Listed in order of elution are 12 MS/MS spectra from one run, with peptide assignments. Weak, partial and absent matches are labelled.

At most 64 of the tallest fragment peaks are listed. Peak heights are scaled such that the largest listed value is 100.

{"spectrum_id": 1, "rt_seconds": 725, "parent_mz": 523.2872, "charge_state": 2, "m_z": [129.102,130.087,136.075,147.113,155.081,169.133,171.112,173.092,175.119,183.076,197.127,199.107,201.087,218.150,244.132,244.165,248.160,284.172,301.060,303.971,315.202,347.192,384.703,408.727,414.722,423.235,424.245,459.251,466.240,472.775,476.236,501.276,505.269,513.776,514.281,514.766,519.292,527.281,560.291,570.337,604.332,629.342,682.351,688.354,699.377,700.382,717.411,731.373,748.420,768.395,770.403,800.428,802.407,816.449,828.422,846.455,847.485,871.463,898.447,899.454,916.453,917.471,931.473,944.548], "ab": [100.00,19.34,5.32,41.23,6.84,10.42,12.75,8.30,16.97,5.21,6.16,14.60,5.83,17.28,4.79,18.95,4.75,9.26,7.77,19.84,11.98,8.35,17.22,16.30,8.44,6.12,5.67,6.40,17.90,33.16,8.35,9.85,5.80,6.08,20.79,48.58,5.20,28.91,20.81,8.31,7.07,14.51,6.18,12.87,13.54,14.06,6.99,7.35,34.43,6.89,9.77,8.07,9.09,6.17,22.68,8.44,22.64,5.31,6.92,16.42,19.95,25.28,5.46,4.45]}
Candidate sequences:
  KFKDPN(deam)APK (fairly confident, 85%)
  anything else (doubtful, 15%)
Modified residues: deamidation on N6
Precursor error: -0.5 ppm
Order not shown by the fragments: K3-D4, P5-N6
Fragment annotation:
m/z 129.102: y(1)-H2O
m/z 147.113: y(1)
m/z 527.281: y(5)
m/z 917.471: y(8)
m/z 514.281: precursor-H2O++
m/z 130.087: y(1)-NH3
m/z 244.165: y(2)
m/z 899.454: b(8)
m/z 315.202: y(3)
m/z 501.276: b(4)-H2O
m/z 770.403: y(7)
m/z 802.407: b(7)
m/z 731.373: b(6)
m/z 871.463: a(8)
m/z 519.292: b(4)

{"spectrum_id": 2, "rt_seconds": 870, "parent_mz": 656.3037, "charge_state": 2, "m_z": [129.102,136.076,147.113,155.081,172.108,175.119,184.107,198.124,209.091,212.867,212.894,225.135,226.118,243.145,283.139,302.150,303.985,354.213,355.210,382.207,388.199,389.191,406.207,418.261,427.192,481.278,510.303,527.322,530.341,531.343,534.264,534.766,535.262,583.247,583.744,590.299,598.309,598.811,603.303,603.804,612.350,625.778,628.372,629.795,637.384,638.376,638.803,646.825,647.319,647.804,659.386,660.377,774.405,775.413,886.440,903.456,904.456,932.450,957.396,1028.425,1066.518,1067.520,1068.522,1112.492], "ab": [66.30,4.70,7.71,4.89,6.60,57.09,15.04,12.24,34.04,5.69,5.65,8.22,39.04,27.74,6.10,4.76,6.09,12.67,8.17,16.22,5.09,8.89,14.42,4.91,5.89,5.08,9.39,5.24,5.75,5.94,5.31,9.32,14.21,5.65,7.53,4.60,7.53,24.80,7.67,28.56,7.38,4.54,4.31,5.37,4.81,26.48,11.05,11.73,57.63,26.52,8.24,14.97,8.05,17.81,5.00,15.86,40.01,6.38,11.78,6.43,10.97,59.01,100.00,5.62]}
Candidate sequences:
  QAGEVTYADAHK and a sodium ion in place of a proton (+21.982 Da), position not fixed by the fragments (doubtful, 30%)
  anything else (leaning, 70%)
Fragment annotation:
m/z 129.102: y(1)-H2O
m/z 904.456: y(8)
m/z 957.396: b(9)
m/z 355.210: y(3)
m/z 147.113: y(1)
m/z 583.744: b(11)++ isotope
m/z 172.108: a(2)
m/z 1028.425: b(10)
m/z 583.247: b(11)++
m/z 1112.492: y(10)
m/z 886.440: y(8)-H2O
m/z 136.076: Imm-Y

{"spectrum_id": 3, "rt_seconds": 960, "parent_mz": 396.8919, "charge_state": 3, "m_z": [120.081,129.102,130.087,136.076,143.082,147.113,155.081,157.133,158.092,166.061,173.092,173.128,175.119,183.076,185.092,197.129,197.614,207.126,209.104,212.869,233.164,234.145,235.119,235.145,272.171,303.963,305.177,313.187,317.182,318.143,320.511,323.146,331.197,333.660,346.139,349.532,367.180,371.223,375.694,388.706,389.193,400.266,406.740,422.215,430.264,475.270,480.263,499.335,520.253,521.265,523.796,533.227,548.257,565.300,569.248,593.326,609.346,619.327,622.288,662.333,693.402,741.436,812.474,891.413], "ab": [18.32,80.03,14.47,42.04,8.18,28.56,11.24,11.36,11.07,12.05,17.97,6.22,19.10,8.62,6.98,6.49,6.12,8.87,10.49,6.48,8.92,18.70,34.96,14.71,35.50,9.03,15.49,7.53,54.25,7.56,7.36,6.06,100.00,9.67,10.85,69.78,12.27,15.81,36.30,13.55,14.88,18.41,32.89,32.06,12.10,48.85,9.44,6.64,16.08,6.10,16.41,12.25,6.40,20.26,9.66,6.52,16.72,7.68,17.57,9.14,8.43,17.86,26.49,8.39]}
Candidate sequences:
  AAPHAGANVKPR (confident, 99%)
Modified residues: none
Precursor error: +1.3 ppm
Protein: Zinc finger C2HC domain-containing protein 1A (ZC2HC1A, Q96GY0)
Termini: one end was not made by the enzyme
Order not shown by the fragments: G6-N8
Fragment annotation:
m/z 349.532: y(10)+++
m/z 317.182: y(9)+++
m/z 475.270: y(9)++
m/z 272.171: y(2)
m/z 406.740: y(8)++
m/z 812.474: y(8)
m/z 175.119: y(1)
m/z 400.266: y(3)
m/z 741.436: y(7)
m/z 523.796: y(10)++
m/z 371.223: y(7)++
m/z 158.092: y(1)-NH3
m/z 143.082: b(2)
m/z 499.335: y(4)
m/z 548.257: internal PHAGAN

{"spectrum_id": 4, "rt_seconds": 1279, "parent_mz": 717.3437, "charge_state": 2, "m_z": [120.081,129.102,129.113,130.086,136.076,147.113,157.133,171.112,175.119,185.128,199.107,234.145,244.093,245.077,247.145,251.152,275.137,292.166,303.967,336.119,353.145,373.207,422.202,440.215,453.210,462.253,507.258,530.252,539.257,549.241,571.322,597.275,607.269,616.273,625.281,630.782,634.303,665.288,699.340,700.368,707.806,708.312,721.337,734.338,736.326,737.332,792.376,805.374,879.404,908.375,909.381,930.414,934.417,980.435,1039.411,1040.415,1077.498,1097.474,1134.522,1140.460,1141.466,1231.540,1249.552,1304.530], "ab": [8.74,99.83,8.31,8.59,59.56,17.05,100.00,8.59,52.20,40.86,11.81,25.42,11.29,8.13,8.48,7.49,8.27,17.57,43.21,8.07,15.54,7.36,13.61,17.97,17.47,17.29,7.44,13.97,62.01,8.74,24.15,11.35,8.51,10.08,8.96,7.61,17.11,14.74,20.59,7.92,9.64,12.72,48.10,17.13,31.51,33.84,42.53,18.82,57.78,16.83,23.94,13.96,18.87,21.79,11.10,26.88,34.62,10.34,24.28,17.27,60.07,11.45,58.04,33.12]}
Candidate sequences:
  AIN(deam)GPTSASGDDISK (confident, 99%)
Modified residues: deamidation on N3
Precursor error: +3.3 ppm
Protein: RNA-binding protein FXR1 (FXR1, P51114)
Order not shown by the fragments: A1-I2, P5-T6, G10-D11, D12-I13
Fragment annotation:
m/z 157.133: a(2)
m/z 129.102: y(1)-H2O
m/z 539.257: y(11)++
m/z 1249.552: y(13)
m/z 879.404: y(9)
m/z 721.337: y(7)
m/z 792.376: y(8)
m/z 185.128: b(2)
m/z 1077.498: y(11)
m/z 234.145: y(2)
m/z 1134.522: y(12)
m/z 462.253: y(4)
m/z 634.303: y(6)
m/z 147.113: y(1)
m/z 530.252: y(11)-H2O++
m/z 199.107: internal PT
m/z 1231.540: y(13)-H2O
m/z 616.273: y(13)-H2O++
m/z 625.281: y(13)++
m/z 130.086: y(1)-NH3
m/z 171.112: internal PT-CO

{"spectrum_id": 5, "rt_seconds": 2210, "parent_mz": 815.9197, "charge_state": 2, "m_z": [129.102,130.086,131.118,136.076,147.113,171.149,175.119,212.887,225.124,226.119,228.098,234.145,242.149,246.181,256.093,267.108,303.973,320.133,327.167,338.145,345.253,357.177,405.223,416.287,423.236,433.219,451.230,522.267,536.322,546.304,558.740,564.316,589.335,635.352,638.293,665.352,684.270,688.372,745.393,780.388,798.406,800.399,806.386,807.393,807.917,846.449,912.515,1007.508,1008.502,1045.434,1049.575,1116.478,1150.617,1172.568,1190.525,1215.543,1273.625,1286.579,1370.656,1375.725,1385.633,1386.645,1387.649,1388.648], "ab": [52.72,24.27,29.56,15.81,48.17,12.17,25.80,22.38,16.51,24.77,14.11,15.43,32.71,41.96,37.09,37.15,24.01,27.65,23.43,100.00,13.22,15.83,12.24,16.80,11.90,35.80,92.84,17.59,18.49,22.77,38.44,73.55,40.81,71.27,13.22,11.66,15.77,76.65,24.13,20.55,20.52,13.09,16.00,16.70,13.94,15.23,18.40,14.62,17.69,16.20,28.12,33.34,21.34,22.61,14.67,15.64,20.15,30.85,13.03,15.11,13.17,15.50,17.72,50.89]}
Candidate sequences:
  (+26)-DNPQTHYYAVAVVK (leaning, 75%)
  anything else (doubtful, 25%)
Fragment annotation:
m/z 688.372: y(12)++
m/z 129.102: y(1)-H2O
m/z 147.113: y(1)
m/z 246.181: y(2)
m/z 558.740: b(9)++
m/z 256.093: b(2)
m/z 1116.478: b(9)
m/z 242.149: internal AVA
m/z 1286.579: b(11)
m/z 1049.575: y(9)
m/z 130.086: y(1)-NH3
m/z 745.393: y(13)++
m/z 327.167: internal PQT
m/z 1150.617: y(10)
m/z 912.515: y(8)
m/z 416.287: y(4)
m/z 807.393: precursor-NH3++
m/z 1045.434: b(8)
m/z 136.076: Imm-Y
m/z 1215.543: b(10)
m/z 1375.725: y(12)
m/z 228.098: a(2)
m/z 345.253: y(3)

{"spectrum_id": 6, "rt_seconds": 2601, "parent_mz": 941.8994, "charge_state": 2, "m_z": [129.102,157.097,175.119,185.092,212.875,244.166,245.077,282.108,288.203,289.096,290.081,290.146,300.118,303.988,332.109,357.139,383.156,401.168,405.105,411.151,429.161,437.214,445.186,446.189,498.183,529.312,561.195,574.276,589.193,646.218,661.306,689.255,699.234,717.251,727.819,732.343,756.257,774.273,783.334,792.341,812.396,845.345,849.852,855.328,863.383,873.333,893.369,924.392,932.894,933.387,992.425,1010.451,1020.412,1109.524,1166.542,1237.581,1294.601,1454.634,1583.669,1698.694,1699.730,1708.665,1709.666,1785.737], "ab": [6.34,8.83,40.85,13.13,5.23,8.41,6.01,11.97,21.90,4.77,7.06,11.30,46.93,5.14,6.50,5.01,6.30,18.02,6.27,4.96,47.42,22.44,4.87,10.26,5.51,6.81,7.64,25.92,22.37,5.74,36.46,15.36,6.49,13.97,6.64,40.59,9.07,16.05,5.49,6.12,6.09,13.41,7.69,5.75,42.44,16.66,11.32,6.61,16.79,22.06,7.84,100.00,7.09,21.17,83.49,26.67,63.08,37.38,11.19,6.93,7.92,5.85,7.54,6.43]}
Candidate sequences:
  PSDEC(cam)GAGVFMASHFDR (confident, 99%)
Modified residues: carbamidomethylation on C5
Precursor error: +3.6 ppm
Protein: Ubiquitin-ribosomal protein eS31 fusion protein (RPS27A, P62979)
Termini: one end was not made by the enzyme
Order not shown by the fragments: none
Fragment annotation:
m/z 1010.451: y(8)
m/z 1166.542: y(10)
m/z 1294.601: y(12)
m/z 429.161: b(4)
m/z 300.118: b(3)
m/z 863.383: y(7)
m/z 175.119: y(1)
m/z 732.343: y(6)
m/z 1454.634: y(13)
m/z 661.306: y(5)
m/z 1237.581: y(11)
m/z 574.276: y(4)
m/z 437.214: y(3)
m/z 589.193: b(5)
m/z 933.387: precursor-NH3++
m/z 1109.524: y(9)
m/z 401.168: a(4)
m/z 932.894: precursor-H2O++
m/z 873.333: b(9)
m/z 774.273: b(8)
m/z 689.255: a(7)
m/z 717.251: b(7)
m/z 845.345: a(9)
m/z 185.092: b(2)
m/z 282.108: b(3)-H2O
m/z 893.369: y(16)++
m/z 290.146: y(2)
m/z 1583.669: y(14)
m/z 756.257: b(8)-H2O
m/z 157.097: a(2)
m/z 849.852: y(15)++
m/z 561.195: a(5)
m/z 1709.666: b(16) isotope
m/z 1020.412: b(10)
m/z 290.081: internal EC(cam)
m/z 1698.694: y(15)
m/z 727.819: y(13)++
m/z 332.109: internal SDE
m/z 699.234: b(7)-H2O
m/z 1785.737: y(16)
m/z 405.105: internal DEC(cam)
m/z 792.341: y(14)++
m/z 245.077: internal DE
m/z 1708.665: b(16)
m/z 855.328: b(9)-H2O
m/z 646.218: b(6)
m/z 783.334: y(14)-H2O++
m/z 411.151: b(4)-H2O
m/z 289.096: internal C(cam)GA

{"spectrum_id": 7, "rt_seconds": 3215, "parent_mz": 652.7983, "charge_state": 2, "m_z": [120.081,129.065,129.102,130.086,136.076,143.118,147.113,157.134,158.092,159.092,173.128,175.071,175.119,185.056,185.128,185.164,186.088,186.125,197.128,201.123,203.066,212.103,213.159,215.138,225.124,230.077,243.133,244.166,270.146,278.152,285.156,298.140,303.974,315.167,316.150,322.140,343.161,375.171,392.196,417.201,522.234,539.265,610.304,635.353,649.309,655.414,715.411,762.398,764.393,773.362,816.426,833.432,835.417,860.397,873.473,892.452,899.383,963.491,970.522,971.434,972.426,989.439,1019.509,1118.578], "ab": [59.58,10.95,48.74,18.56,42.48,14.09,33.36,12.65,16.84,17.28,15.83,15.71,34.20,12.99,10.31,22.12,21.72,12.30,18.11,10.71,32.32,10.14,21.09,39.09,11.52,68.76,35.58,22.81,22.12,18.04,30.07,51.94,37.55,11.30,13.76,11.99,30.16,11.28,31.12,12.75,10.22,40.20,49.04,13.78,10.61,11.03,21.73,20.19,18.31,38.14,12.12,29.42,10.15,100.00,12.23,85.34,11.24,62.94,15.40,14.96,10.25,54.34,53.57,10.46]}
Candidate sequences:
  N(deam)SLESYAFNMK (confident, 98%)
Modified residues: deamidation on N1
Precursor error: +5.1 ppm
Protein: Heat shock cognate 71 kDa protein (HSPA8, P11142)
Order not shown by the fragments: N1-S2
Fragment annotation:
m/z 860.397: y(7)
m/z 120.081: Imm-F
m/z 989.439: y(8)
m/z 298.140: b(3)-H2O
m/z 610.304: y(5)
m/z 129.102: y(1)-H2O
m/z 136.076: Imm-Y
m/z 539.265: y(4)
m/z 773.362: y(6)
m/z 147.113: y(1)
m/z 203.066: b(2)
m/z 392.196: y(3)
m/z 130.086: y(1)-NH3
m/z 278.152: y(2)
m/z 175.071: a(2)
m/z 971.434: y(8)-H2O
m/z 316.150: b(3)
m/z 185.056: b(2)-H2O
m/z 417.201: internal SLES
m/z 322.140: internal SYA
m/z 375.171: y(3)-NH3
m/z 522.234: y(4)-NH3

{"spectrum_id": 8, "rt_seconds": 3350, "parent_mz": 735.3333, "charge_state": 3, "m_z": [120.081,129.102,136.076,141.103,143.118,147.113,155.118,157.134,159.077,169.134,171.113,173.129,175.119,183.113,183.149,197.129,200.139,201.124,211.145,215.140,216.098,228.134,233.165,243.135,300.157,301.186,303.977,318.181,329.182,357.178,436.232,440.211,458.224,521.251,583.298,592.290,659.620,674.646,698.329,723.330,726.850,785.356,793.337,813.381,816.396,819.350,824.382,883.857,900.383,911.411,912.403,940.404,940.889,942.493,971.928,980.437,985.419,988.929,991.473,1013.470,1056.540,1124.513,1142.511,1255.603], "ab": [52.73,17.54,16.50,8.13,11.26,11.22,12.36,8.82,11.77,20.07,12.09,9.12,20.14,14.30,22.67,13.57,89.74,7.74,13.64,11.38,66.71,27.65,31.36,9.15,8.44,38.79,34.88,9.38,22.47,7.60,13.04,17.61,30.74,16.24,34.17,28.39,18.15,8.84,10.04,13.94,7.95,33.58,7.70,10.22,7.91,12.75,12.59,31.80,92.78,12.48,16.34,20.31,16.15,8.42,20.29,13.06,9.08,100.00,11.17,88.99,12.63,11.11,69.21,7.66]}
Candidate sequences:
  NLPIENTTDC(cam)LSTMASVC(cam)R + a sodium ion in place of a proton (+21.982 Da) (site open) (fairly confident, 90%)
Protein: CYFIP-related Rac1 interactor B (CYRIB, Q9NUQ9)
Fragment annotation:
m/z 988.929: y(17)++
m/z 200.139: a(2)
m/z 883.857: y(15)++
m/z 458.224: internal IENT
m/z 592.290: y(5)
m/z 228.134: b(2)
m/z 940.404: y(16)++
m/z 175.119: y(1)
m/z 659.620: y(17)+++
m/z 521.251: y(4)
m/z 723.330: y(6)
m/z 819.350: y(14)++
m/z 824.382: y(7)
m/z 911.411: y(8)
m/z 357.178: internal IEN

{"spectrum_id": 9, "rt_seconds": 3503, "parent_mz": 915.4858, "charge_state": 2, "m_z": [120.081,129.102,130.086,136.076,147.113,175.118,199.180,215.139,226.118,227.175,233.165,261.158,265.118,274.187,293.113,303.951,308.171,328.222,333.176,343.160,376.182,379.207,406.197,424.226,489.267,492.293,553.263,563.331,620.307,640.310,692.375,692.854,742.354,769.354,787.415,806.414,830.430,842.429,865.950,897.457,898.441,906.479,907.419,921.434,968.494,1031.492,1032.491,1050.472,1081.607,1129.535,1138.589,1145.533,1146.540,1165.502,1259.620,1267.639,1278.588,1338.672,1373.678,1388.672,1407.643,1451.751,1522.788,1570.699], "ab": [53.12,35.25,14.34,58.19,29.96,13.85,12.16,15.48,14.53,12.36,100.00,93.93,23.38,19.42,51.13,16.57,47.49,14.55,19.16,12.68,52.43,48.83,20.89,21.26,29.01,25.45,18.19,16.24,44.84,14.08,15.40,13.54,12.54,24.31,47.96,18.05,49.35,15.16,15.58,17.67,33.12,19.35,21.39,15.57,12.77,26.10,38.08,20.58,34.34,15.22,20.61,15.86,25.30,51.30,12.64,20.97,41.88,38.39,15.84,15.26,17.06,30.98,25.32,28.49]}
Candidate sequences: no confident match

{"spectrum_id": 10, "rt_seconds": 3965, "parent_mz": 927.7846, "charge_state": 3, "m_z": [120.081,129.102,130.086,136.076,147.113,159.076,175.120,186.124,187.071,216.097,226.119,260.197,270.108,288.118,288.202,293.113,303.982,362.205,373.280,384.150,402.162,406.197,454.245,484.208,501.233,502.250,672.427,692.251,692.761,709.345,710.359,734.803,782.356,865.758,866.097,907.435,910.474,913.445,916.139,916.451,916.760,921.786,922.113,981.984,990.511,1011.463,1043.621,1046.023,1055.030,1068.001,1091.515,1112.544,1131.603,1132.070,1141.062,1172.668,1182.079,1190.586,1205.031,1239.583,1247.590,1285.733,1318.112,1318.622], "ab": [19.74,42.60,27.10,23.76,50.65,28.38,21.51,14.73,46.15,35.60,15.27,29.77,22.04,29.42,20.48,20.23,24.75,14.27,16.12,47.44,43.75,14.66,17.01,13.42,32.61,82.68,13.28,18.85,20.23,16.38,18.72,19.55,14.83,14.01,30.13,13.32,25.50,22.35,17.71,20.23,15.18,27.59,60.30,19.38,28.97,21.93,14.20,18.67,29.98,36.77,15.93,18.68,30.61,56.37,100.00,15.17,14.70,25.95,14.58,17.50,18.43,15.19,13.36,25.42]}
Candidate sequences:
  DATNVGDEGGFAPNILENKEGLELLK plus a calcium ion in place of two protons (+37.947 Da), site not determined (fairly confident, 90%)
Protein: Alpha-enolase (ENO1, P06733)
Fragment annotation:
m/z 1141.062: y(21)++
m/z 922.113: precursor-NH3+++
m/z 147.113: y(1)
m/z 384.150: b(4)-H2O
m/z 187.071: b(2)
m/z 402.162: b(4)
m/z 129.102: y(1)-H2O
m/z 216.097: internal TN
m/z 501.233: b(5)
m/z 866.097: y(24)+++ isotope
m/z 1055.030: y(19)++
m/z 260.197: y(2)
m/z 288.118: b(3)
m/z 159.076: a(2)
m/z 921.786: precursor-H2O+++
m/z 130.086: y(1)-NH3
m/z 1190.586: y(22)++
m/z 1318.622: b(25)++ isotope
m/z 270.108: b(3)-H2O
m/z 120.081: Imm-F
m/z 1112.544: y(20)++
m/z 1046.023: y(19)-H2O++
m/z 373.280: y(3)
m/z 1285.733: y(11)
m/z 1182.079: y(22)-NH3++
m/z 1205.031: b(23)++
m/z 865.758: y(24)+++
m/z 484.208: b(5)-NH3
m/z 1318.112: b(25)++
m/z 672.427: y(6)

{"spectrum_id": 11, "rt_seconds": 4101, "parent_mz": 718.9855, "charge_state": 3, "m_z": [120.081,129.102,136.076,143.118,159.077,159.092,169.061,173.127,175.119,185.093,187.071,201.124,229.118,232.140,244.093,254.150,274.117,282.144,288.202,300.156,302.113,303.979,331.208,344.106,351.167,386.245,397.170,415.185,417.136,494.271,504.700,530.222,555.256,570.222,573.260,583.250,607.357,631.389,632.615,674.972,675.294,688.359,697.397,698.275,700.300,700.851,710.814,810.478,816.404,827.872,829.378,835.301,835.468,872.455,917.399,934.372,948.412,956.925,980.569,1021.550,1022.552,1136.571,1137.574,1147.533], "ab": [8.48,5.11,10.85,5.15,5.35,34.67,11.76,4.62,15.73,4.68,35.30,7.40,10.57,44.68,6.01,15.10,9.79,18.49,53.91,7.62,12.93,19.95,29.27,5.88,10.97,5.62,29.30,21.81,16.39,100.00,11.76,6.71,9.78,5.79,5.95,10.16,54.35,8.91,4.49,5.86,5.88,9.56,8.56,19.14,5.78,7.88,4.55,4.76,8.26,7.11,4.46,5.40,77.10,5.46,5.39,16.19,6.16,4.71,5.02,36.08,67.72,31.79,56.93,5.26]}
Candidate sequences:
  DQQEAALVDMVNDGVEDLR + a potassium ion in place of a proton (+37.956 Da) (site open) (tentative, 40%)
  anything else (tentative, 60%)
Fragment annotation:
m/z 288.202: y(2)
m/z 175.119: y(1)
m/z 688.359: y(6)
m/z 827.872: y(15)++
m/z 244.093: b(2)
m/z 700.300: y(12)++
m/z 1147.533: y(10)

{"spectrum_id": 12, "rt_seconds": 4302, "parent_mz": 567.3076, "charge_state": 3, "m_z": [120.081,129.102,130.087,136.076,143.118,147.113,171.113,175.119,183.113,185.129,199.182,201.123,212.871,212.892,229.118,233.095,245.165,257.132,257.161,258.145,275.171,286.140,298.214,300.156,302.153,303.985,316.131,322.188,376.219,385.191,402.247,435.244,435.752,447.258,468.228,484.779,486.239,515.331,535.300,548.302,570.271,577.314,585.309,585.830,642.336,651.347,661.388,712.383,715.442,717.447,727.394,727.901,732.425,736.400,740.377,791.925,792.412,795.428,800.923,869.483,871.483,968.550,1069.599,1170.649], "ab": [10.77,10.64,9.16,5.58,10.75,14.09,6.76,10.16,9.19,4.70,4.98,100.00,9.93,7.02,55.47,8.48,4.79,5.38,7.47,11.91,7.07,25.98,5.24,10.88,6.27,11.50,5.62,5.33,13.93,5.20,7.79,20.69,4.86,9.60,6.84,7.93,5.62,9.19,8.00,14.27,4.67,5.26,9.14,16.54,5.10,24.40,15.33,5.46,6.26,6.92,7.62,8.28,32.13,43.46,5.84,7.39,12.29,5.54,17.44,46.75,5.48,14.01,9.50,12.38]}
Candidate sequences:
  VEGLMTTVHAITATQK (confident, 99%)
Modified residues: none
Precursor error: +2.1 ppm
Protein: Glyceraldehyde-3-phosphate dehydrogenase (GAPDH, P04406)
Termini: one end was not made by the enzyme
Order not shown by the fragments: none
Fragment annotation:
m/z 201.123: a(2)
m/z 229.118: b(2)
m/z 869.483: y(8)
m/z 736.400: y(14)++
m/z 732.425: y(7)
m/z 286.140: b(3)
m/z 651.347: y(12)++
m/z 435.244: y(8)++
m/z 800.923: y(15)++
m/z 585.830: y(11)++
m/z 661.388: y(6)
m/z 548.302: y(5)
m/z 147.113: y(1)
m/z 968.550: y(9)
m/z 376.219: y(3)
m/z 1170.649: y(11)
m/z 792.412: y(15)-NH3++
m/z 258.145: a(3)
m/z 300.156: internal EGL
m/z 143.118: internal GL-CO
m/z 129.102: y(1)-H2O
m/z 447.258: y(4)
m/z 1069.599: y(10)
m/z 130.087: y(1)-NH3
m/z 233.095: internal MT
m/z 727.901: y(14)-H2O++ isotope
m/z 535.300: y(10)++
m/z 484.779: y(9)++
m/z 727.394: y(14)-H2O++
m/z 257.161: y(2)-H2O
m/z 275.171: y(2)
m/z 171.113: internal GL
m/z 302.153: internal GLM
m/z 322.188: y(6)-H2O++
m/z 577.314: y(11)-NH3++
m/z 642.336: y(12)-H2O++
m/z 185.129: internal AI

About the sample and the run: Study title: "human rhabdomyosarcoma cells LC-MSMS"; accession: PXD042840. The material is from Homo sapiens. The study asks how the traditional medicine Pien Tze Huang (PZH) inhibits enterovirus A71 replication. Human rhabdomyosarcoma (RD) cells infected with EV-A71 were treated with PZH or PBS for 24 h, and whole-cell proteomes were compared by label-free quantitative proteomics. Recorded for this sample: strain: RD cell line; EV-A71 strain H; material: cells; medium: DMEM with 2% FBS; treatment: EV-A71 infection + Pien Tze Huang; dose: 20 µg/mL Pien Tze Huang; MOI 0.01; time: 24 h. Cleaved with trypsin. Fragmentation was carried out by HCD, with Q Exactive HF as the instrument.